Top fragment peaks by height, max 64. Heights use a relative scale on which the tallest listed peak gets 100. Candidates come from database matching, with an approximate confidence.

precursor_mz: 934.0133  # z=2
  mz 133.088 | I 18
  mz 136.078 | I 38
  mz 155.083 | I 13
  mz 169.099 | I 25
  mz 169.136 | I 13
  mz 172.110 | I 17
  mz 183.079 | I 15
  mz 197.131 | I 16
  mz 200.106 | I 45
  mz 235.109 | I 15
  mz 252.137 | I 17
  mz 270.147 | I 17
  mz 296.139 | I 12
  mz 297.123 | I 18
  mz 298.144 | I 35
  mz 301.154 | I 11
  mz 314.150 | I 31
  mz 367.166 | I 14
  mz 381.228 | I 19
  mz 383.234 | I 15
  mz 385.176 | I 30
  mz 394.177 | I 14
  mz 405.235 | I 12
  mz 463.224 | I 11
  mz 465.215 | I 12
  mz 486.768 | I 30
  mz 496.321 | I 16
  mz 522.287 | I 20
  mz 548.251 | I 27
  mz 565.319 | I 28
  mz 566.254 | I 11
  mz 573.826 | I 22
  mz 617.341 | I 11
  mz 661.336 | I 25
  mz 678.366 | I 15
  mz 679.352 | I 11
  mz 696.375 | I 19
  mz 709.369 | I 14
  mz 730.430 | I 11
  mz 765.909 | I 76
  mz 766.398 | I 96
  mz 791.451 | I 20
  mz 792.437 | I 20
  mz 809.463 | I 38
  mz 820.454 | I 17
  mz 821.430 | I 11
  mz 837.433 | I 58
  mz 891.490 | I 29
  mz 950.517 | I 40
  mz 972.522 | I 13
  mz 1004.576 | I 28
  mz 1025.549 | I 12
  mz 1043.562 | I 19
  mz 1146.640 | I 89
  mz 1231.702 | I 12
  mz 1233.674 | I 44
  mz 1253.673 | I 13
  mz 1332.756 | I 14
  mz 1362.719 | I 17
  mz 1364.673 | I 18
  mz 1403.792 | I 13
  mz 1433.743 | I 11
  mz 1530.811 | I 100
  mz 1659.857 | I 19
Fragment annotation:
136.078	Imm-Y
891.490	y8
1004.576	y9
169.099	b2-H2O
820.454	y7
1332.756	y12
1403.792	y13
1231.702	y11
301.154	b3
Top candidate: VSNYATNLLATTQETLK
Assignment confidence: 90%
Modified residues: none | Elemental formula: C81H135N21O29 | Calculated monoisotopic mass: 1865.9735 Da | Error: +20.7 ppm | Intensity explained: 12% | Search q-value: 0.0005 | Precursor neutral mass: 1866.012 Da | Order not shown by the fragments: V1-N3, N7-L8, T11-K17
Likely also present: QANPATLIYAVEPAESPVLAGGSPSPHK, 3+, precursor 934.50. Ions: b2 200.106, b3 314.150, y3 381.228, y5 565.319, b7 696.375, y7 709.369, y8 766.398, b8 809.463, y9 837.433, y10 950.517, b9 972.522, b10 1043.562, y12 1146.640, y13 1233.674, y14 1362.719, y16 1530.811, y17 1659.857

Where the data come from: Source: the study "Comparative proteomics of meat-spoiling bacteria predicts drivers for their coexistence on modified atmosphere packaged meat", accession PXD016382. Sample conditions: material: bacterial cells; medium: meat simulation medium; time: exponential growth phase. Proteolysis: trypsin. Instrument: Q Exactive HF-X; fragmentation: HCD.